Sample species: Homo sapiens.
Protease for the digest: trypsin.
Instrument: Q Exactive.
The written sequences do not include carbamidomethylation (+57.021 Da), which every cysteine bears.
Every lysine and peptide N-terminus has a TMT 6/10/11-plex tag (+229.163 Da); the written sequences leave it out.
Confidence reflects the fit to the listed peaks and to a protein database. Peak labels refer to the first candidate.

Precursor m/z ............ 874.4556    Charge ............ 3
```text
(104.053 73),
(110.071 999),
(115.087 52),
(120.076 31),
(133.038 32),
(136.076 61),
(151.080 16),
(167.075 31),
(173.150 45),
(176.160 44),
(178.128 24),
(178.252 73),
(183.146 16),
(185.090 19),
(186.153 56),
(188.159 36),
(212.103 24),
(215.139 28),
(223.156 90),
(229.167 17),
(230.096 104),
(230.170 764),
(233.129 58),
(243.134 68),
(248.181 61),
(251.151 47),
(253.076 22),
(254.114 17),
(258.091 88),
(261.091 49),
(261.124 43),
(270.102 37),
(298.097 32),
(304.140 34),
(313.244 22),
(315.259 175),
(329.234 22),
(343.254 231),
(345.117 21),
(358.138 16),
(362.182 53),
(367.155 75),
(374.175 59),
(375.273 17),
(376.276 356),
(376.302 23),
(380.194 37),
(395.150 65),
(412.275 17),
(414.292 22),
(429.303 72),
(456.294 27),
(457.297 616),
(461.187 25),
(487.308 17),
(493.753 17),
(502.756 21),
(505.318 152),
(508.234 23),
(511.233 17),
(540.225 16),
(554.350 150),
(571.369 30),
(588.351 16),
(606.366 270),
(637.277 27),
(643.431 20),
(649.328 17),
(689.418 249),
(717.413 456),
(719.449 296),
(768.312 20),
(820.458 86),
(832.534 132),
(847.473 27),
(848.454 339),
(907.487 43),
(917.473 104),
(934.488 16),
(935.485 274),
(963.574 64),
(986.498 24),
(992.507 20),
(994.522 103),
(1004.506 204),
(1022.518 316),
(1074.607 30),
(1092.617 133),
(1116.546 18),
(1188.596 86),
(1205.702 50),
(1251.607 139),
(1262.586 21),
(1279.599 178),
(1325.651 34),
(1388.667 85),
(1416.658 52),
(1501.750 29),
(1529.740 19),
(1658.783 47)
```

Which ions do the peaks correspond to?
imm(M) (104.053), imm(H) (110.071), imm(Y) (136.076), int. NP (212.103), int. LT (215.139), int. HI-28 (223.156), int. PC-28 (230.096), cleaved tag (230.170), int. PY-28 (233.129), int. IE (243.134), int. HI (251.151), int. PC (258.091), int. EM (261.091), int. PY (261.124), int. CH-28 (270.102), int. CH (298.097), a1 (315.259), b1 (343.254), int. HIE-18 (362.182), int. IEM (374.175), y1 (376.276), int. HIE (380.194), int. PCH (395.150), a2 (429.303), b2 (457.297), y2-18 (487.308), y2 (505.318), int. PCHI (508.234), int. HIEM (511.233), int. CHIE (540.225), b3 (554.350), y3-18 (588.351), y3 (606.366), int. PCHIE (637.277), a4 (689.418), b4 (717.413), y4 (719.449), int. PCHIEM (768.312), a5 (820.458), y5 (832.534), b5 (848.454), a6 (907.487), b6-18 (917.473), b6 (935.485), y6 (963.574), a7 (994.522), b7-18 (1004.506), b7 (1022.518), y7-18 (1074.607), y7 (1092.617), y8 (1205.702), a9 (1251.607), b9-17 (1262.586), b9 (1279.599), a10 (1388.667), b10 (1416.658), a11 (1501.750), b11 (1529.740), b12 (1658.783)

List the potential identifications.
{"INPYMSSPCHIEMILTEK": "99%"}

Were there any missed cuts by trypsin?
No missed cleavages.

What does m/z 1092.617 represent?
m/z: 1092.617 | Ion: y7 | Description: the last 7 residues (EMILTEK), charge 1+

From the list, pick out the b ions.
b1, b2, b3, b4, b5, b6, b7, b9, b10, b11 and b12.